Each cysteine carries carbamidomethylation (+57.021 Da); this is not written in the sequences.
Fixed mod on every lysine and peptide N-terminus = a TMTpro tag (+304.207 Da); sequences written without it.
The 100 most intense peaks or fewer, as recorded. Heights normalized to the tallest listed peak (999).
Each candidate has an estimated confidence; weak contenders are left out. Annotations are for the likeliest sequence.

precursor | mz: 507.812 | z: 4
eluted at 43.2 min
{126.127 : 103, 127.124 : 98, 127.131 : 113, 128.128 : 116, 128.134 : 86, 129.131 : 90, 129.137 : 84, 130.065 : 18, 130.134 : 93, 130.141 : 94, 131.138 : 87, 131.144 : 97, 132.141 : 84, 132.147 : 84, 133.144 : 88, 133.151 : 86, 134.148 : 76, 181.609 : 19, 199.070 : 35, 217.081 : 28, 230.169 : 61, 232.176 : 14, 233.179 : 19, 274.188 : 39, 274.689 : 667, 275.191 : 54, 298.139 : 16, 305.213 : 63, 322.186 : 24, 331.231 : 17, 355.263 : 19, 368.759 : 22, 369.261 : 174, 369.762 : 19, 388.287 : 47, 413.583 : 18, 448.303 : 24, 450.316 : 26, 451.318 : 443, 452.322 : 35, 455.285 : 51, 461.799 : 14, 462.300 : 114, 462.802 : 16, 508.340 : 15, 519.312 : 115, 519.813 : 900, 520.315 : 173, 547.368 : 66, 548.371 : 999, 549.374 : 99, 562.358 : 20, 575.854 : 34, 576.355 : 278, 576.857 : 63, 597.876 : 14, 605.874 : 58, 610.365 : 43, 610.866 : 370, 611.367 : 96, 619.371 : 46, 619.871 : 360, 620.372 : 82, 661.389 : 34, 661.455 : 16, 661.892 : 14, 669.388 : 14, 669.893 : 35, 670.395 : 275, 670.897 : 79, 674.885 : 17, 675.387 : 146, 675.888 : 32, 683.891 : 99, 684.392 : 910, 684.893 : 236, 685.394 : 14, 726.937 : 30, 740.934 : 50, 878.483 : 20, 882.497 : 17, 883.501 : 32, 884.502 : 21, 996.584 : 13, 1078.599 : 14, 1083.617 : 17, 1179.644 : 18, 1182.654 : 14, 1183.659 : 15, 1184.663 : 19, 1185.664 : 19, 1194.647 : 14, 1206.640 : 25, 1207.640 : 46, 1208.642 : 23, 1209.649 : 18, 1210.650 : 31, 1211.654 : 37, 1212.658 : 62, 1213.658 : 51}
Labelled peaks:
m/z 451.32: y1
m/z 548.37: y2
m/z 274.69: y2(2+)
m/z 661.46: y3
m/z 331.23: y3(2+)
m/z 369.26: b1(2+)
m/z 462.30: b2(2+)
m/z 519.81: b3(2+)
m/z 576.36: b4(2+)
m/z 619.87: b5(2+)
m/z 684.39: b6(2+)
m/z 740.93: b7(2+)
m/z 610.87: b5-H2O(2+)
m/z 675.39: b6-H2O(2+)
m/z 199.07: int(SE-H2O)
m/z 217.08: int(SE)
m/z 305.21: tag ion
m/z 126.13: reporter ion
m/z 127.12: reporter ion
m/z 127.13: reporter ion
m/z 128.13: reporter ion
m/z 128.13: reporter ion
m/z 129.13: reporter ion
m/z 129.14: reporter ion
m/z 130.13: reporter ion
m/z 130.14: reporter ion
m/z 131.14: reporter ion
m/z 131.14: reporter ion
m/z 132.14: reporter ion
m/z 132.15: reporter ion
m/z 133.14: reporter ion
m/z 133.15: reporter ion
m/z 134.15: reporter ion
m/z 275.19: y2(2+) iso1
m/z 369.76: b1(2+) iso1
m/z 452.32: y1 iso1
m/z 462.80: b2(2+) iso1
m/z 520.32: b3(2+) iso1
m/z 549.37: y2 iso1
m/z 576.86: b4(2+) iso1
m/z 611.37: b5-H2O(2+) iso1
m/z 620.37: b5(2+) iso1
m/z 675.89: b6-H2O(2+) iso1
m/z 684.89: b6(2+) iso1
m/z 685.39: b6(2+) iso2
Match: KWDLSELPK 99%
Mods: only the fixed ones; Bonds covered: 8 of 8; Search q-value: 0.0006

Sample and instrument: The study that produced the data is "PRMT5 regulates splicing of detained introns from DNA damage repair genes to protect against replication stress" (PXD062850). The sample is from Homo sapiens. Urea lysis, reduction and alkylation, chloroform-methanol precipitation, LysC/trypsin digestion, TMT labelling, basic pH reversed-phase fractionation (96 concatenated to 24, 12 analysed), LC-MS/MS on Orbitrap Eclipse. Sample conditions: material: Merkel cell carcinoma cells. Digestion protease: trypsin. Instrument: Orbitrap Eclipse, HCD.